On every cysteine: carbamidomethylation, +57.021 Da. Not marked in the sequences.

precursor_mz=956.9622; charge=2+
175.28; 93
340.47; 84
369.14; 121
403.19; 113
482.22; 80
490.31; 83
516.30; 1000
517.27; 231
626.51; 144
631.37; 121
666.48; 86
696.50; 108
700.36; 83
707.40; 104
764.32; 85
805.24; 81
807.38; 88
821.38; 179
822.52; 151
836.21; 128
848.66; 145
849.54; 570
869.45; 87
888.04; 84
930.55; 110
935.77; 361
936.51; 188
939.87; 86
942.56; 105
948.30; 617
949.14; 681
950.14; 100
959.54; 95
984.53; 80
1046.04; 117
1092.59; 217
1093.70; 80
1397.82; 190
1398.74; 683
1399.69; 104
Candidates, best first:
1. SEGYIRDYAVQDLGNGR: 0.90
Mods: none
Calculated mass: 1911.9075 Da
Explained intensity: 35%
Backbone bonds with an ion: 6 of 16
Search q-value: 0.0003
Protein match: Small ribosomal subunit protein uS8 (rpsH, A0A1S1PAI5)
Protein positions: 41-57
Taxon: Methylorubrum extorquens
Peaks accounted for:
516.30  y5
948.30  prec-H2O 2+
517.27  y5 isotope
1092.59  y10
821.38  b7
631.37  y6
403.19  y4
175.28  y1
1093.70  y10 isotope
984.53  b8

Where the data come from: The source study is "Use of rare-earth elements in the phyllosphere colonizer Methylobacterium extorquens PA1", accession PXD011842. This sample is of Methylorubrum extorquens PA1 origin. Recorded for this sample: strain: PA1; material: bacterial cells. Digestion: trypsin. How were the spectra acquired? On Orbitrap Fusion, using HCD. Expect fragment mass errors of up to 0.5 m/z.